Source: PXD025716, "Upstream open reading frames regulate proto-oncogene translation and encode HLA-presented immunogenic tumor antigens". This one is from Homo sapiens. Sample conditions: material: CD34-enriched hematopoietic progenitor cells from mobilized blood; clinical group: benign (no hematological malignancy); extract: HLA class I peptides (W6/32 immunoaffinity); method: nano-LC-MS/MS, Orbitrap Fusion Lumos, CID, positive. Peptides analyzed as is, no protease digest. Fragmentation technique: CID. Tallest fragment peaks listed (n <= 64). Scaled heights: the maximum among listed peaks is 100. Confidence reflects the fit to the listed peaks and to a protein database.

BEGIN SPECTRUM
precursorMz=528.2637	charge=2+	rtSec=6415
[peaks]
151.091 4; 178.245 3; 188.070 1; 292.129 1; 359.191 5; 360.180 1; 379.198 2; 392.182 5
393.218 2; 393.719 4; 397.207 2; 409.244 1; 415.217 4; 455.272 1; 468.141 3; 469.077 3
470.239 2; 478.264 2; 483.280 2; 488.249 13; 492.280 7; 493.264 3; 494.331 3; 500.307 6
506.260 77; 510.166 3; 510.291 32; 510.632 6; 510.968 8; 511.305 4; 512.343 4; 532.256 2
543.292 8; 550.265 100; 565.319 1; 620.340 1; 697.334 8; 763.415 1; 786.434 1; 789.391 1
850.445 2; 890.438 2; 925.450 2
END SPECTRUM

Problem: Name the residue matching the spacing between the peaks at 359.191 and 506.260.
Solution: A gap of 147.069 fits phenylalanine (F), residue mass 147.068.

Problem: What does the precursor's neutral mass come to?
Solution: Mass (neutral) 1054.513 Da, computed as (m/z − 1.00728) × 2.

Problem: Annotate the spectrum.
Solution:
550.265 y4
506.260 b5
488.249 b5-H2O
697.334 y5
359.191 b4
478.264 a5
532.256 y4-H2O
890.438 b8
789.391 b7

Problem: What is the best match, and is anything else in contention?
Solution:
  SSLAFPWTF 99%

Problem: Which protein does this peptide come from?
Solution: Zinc finger and BTB domain-containing protein 44 (ZBTB44, Q8NCP5), residues 224 to 232.

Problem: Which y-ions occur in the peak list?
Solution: y4 and y5.

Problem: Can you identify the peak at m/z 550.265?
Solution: Peak m/z 550.265 -> y4: the last 4 residues (PWTF), charge 1+.